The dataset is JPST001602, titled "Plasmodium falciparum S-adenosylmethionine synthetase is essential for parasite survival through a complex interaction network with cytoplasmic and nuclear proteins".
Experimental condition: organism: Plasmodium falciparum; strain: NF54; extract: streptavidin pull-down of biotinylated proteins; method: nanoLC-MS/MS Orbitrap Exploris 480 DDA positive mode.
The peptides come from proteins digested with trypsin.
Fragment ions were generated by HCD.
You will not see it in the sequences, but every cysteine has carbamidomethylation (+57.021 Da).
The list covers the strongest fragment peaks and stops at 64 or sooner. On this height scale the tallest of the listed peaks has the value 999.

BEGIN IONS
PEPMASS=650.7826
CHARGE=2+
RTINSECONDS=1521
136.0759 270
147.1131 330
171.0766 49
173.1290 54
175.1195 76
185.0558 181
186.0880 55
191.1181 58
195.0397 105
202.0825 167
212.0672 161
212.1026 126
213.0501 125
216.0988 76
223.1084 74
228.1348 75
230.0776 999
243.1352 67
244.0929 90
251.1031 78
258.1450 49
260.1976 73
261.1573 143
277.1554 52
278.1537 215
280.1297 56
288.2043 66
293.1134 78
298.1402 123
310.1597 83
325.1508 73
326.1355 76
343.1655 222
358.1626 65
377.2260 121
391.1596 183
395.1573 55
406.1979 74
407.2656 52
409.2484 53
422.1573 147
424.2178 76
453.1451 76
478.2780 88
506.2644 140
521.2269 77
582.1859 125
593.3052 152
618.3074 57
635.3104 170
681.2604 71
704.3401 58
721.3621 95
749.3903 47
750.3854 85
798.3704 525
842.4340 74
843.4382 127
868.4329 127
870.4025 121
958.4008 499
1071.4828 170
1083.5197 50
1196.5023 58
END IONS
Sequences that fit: {"DNLCYEEVMK": "secure, 99%"}
PTMs: only the fixed ones | Monoisotopic mass: 1299.5475 Da | Share of listed intensity explained: 59% | Bond coverage: 8 of 9 | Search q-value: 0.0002 | Order not fixed by the main ion series: D1-N2
Peak labels: {"imm. Y": 136.0759, "y1": 147.1131, "a2": 202.0825, "b2-H2O": 212.0672, "b2-NH3": 213.0501, "int(NL)": 228.1348, "b2": 230.0776, "y2": 278.1537, "int(YE)": 293.1134, "b3-H2O": 325.1508, "b3-NH3": 326.1355, "b3": 343.1655, "int(EEV)": 358.1626, "y3": 377.2260, "int(YEE)": 422.1573, "int(CYE)": 453.1451, "y4": 506.2644, "int(YEEV)": 521.2269, "int(CYEE)": 582.1859, "y5": 635.3104, "y6": 798.3704, "y7": 958.4008, "y8": 1071.4828}